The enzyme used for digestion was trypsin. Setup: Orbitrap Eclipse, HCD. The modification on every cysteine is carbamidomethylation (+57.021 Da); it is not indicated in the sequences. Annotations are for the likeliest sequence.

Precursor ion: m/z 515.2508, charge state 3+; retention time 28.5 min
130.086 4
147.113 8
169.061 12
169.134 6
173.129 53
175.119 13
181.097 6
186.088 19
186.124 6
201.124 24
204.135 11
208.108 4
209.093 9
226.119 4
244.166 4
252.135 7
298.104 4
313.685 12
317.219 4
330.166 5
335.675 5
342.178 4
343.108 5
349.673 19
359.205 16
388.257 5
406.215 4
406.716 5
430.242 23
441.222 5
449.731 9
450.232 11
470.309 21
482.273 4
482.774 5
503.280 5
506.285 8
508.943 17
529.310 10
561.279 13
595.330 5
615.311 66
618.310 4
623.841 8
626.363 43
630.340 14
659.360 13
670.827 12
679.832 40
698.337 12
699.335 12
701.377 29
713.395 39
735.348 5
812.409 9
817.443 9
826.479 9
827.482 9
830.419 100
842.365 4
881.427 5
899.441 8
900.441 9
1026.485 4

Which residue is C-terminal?
It is lysine (K).

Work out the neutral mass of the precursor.
The neutral mass is 1542.731 Da, from (m/z − 1.00728) × 3.

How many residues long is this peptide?
It has 15 residues.

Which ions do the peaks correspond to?
y1 +K = 147.11, y2 +G = 204.14, y3 +L = 317.22, y4 +A = 388.26, y5 +D = 503.28, y6 +D = 618.31, y12(2+) = 615.31, y13(2+) +E = 679.83, b2 +GQ = 186.09, y1-NH3 = 130.09, y2-H2O = 186.12, y13-H2O(2+) = 670.83, y14-NH3(2+) = 735.35, b2-NH3 = 169.06, b3-NH3 = 298.10

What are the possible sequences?
GQEPSRGDVDDALGK
Confidence: 99%
Probably mixed in: QPAGPQHISPVAPSR, charge 3, m/z 514.61; its peaks: y1 = 175.12, b2 = 226.12, y3 = 359.21, y4 = 430.24, y5 = 529.31, y6 = 626.36, y7 = 713.40, y8 = 826.48